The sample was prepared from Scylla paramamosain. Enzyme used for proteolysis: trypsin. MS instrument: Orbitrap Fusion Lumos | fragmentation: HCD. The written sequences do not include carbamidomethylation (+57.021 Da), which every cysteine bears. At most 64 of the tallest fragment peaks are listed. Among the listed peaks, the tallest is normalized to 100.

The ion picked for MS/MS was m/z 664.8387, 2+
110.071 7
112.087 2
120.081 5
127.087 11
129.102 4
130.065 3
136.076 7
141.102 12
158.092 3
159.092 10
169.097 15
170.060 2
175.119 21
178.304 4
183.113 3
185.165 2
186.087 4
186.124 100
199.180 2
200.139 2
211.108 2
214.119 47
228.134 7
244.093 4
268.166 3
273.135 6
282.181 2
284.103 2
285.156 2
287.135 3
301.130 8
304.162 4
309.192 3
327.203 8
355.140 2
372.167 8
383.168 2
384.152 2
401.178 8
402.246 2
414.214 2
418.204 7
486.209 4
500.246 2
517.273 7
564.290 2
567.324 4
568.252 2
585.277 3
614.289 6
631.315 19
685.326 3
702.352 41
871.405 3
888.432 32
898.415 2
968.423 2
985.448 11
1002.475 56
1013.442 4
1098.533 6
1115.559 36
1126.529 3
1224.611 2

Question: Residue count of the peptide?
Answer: It has 11 residues.

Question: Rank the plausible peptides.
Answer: {"NVINWANVNER": 0.99}

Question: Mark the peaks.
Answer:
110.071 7 unknown
112.087 2 R-NH3 immonium
120.081 5 unknown
127.087 11 unknown
129.102 4 unknown
130.065 3 unknown
136.076 7 unknown
141.102 12 unknown
158.092 3 y1-NH3
159.092 10 W immonium
169.097 15 unknown
170.060 2 unknown
175.119 21 y1
178.304 4 unknown
183.113 3 unknown
185.165 2 unknown
186.087 4 int. AN
186.124 100 a2
199.180 2 unknown
200.139 2 int. IN-CO
211.108 2 unknown
214.119 47 b2
228.134 7 int. IN
244.093 4 int. NE
268.166 3 unknown
273.135 6 int. NW-CO
282.181 2 unknown
284.103 2 unknown
285.156 2 int. ANV
287.135 3 y2-NH3
301.130 8 int. NW
304.162 4 y2
309.192 3 b3-H2O
327.203 8 b3
355.140 2 unknown
372.167 8 int. NWA
383.168 2 unknown
384.152 2 unknown
401.178 8 y3-NH3
402.246 2 unknown
414.214 2 int. INW
418.204 7 y3
486.209 4 int. NWAN
500.246 2 y4-NH3
517.273 7 y4
564.290 2 unknown
567.324 4 unknown
568.252 2 unknown
585.277 3 unknown
614.289 6 y5-NH3
631.315 19 y5
685.326 3 y6-NH3
702.352 41 y6
871.405 3 y7-NH3
888.432 32 y7
898.415 2 unknown
968.423 2 unknown
985.448 11 y8-NH3
1002.475 56 y8
1013.442 4 unknown
1098.533 6 y9-NH3
1115.559 36 y9
1126.529 3 unknown
1224.611 2 unknown

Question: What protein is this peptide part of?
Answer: superoxide dismutase (D2KHX0), residues 266 to 276.